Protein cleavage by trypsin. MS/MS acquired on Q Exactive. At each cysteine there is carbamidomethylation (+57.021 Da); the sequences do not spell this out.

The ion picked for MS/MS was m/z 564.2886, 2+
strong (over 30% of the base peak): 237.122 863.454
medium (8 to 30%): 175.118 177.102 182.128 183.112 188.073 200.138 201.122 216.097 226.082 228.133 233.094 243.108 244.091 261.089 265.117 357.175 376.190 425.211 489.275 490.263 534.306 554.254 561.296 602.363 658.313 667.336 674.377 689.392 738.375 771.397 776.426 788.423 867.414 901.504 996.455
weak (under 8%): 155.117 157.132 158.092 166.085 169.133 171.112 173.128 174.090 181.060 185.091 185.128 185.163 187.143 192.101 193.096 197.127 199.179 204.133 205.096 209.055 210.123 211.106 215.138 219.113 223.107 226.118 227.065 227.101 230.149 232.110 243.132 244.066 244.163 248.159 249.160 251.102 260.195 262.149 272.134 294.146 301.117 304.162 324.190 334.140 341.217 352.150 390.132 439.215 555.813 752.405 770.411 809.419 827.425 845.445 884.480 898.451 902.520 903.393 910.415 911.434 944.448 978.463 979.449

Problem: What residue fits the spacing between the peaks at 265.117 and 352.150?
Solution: That is a gap of 87.033, so it matches serine (S) (residue mass 87.032).

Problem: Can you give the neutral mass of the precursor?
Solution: (m/z − 1.00728) × 2 = 1126.563 Da.

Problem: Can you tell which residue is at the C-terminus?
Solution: Residue: arginine (R).

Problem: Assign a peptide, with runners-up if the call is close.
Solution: TYSSSLISNR
Confidence: 99%

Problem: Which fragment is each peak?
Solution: 158.092 y1-NH3, 175.118 y1, 237.122 a2, 265.117 b2, 272.134 y2-NH3, 334.140 b3-H2O, 352.150 b3, 376.190 y3, 489.275 y4, 602.363 y5, 689.392 y6, 776.426 y7, 845.445 y8-H2O, 863.454 y8

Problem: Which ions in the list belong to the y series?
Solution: y1, y3, y4, y5, y6, y7 and y8.

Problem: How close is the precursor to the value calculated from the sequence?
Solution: Theory gives m/z 564.2882; the error is then +0.7 ppm.

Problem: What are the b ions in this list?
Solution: b2 and b3.

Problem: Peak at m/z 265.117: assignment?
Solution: For m/z 265.117, the assignment is b2: the first 2 residues (TY), charge 1+.